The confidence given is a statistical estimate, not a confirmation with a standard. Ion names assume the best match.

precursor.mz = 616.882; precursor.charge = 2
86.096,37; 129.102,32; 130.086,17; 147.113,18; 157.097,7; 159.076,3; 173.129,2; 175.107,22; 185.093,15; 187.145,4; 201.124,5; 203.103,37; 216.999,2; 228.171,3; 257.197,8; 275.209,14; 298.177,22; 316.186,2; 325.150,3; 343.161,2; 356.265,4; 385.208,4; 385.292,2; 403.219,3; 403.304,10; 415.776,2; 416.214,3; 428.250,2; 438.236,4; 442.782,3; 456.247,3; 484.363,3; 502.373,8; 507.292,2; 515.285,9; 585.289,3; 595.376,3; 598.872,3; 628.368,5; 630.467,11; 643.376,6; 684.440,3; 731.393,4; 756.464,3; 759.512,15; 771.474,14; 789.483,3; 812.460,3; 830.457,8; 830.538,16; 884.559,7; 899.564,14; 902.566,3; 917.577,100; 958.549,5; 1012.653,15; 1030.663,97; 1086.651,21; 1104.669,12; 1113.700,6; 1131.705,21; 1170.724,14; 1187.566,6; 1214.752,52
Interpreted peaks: y1 (147.11), y2 (275.21), y3 (403.30), y4 (502.37), y5 (630.47), y6 (759.51), y7 (830.54), y7^2+ (415.78), y8 (917.58), y9 (1030.66), y10 (1131.71), b2 (203.10), b3 (316.19), b4 (403.22), b7 (731.39), b8 (830.46), b9 (958.55), b10 (1086.65), y1-H2O (129.10), y1-NH3 (130.09), y2-H2O (257.20), y3-H2O (385.29), y4-H2O (484.36), y8-H2O (899.56), y9-H2O (1012.65), y10-H2O (1113.70), b2-H2O (185.09), b3-H2O (298.18), b4-H2O (385.21), b5-H2O (456.25), b6-H2O (585.29), b8-H2O (812.46), a2 (175.11), SA internal (159.08), IS-CO internal (173.13), IS internal (201.12), KV internal (228.17), KVK internal (356.27), SAEK internal (416.21), AEKV internal (428.25), imm L/I (86.10)
Match: TTISAEKVKKK
Certainty: 0.99
Close rivals: none
Modified residues: none | Molecular formula: C54H101N15O17 | Theoretical neutral mass: 1231.7500 Da | Matched intensity: 78% | Organism: Homo sapiens | Precursor neutral mass: 1231.749 Da | Order not shown by the fragments: none

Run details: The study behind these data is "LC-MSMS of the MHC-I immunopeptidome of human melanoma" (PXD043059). Sampled organism(s): Homo sapiens. No protease digestion was performed before the peptides were measured. Recorded on orbitrap.